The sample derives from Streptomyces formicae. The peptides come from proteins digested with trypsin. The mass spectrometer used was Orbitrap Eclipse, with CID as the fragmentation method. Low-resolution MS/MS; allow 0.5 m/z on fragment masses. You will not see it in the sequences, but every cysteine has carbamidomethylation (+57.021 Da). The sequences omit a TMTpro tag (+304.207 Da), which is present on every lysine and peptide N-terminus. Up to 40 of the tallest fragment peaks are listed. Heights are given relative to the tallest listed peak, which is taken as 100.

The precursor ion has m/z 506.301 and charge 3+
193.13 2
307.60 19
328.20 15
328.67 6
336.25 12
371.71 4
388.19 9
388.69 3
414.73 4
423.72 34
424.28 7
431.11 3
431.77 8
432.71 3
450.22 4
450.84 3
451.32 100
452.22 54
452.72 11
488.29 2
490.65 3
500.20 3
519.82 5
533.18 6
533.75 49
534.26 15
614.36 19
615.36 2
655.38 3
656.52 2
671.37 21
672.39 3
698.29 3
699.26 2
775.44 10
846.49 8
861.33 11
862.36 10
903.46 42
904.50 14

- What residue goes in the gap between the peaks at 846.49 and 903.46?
  The separation is 56.97, consistent with glycine (G) at residue mass 57.02.

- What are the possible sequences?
  * LLDEAGYK | almost certain, 99%

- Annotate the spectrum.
  y1+ = 451.32; b7++ = 533.75; b6+ = 903.46; b5++ = 423.72; y3+ = 671.37; y2++ = 307.60; y2+ = 614.36; b6+ isotope = 904.50; y3++ = 336.25; b6++ = 452.72; b4+ = 775.44; b4++ = 388.19; b5+ = 846.49; y4++ = 371.71; b5-H2O++ = 414.73; y3+ isotope = 672.39; y2+ isotope = 615.36